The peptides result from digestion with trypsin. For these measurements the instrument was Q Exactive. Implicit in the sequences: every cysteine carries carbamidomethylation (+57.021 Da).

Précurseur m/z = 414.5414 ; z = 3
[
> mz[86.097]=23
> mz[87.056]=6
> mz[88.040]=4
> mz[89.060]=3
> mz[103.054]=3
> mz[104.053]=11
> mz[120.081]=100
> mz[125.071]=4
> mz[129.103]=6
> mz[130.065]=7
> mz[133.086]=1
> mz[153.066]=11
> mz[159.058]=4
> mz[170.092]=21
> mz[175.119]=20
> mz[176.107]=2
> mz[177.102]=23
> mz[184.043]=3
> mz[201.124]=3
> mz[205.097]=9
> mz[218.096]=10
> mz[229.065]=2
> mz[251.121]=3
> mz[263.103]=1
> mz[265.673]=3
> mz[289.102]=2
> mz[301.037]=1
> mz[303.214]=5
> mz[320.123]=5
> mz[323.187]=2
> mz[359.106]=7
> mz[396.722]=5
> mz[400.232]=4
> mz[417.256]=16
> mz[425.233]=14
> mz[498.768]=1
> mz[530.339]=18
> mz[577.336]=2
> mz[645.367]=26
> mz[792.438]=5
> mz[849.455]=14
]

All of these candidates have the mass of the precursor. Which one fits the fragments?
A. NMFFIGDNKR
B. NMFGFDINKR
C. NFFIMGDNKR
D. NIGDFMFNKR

Choice B (NMFGFDINKR).

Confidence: 99%
Peak annotations: 120.08 F immonium | 645.37 y5 | 86.10 L/I immonium | 177.10 int. FG-CO | 175.12 y1 | 530.34 y4 | 417.26 y3 | 425.23 y7 2+ | 849.46 y7 | 104.05 M immonium | 218.10 a2 | 205.10 int. FG | 87.06 a1 | 303.21 y2 | 320.12 int. GFD | 792.44 y6 | 396.72 y6 2+ | 400.23 y3-NH3 | 88.04 D immonium | 265.67 y4 2+ | 323.19 y5 2+ | 229.07 b2-NH3 | 498.77 y8 2+ | 263.10 int. FD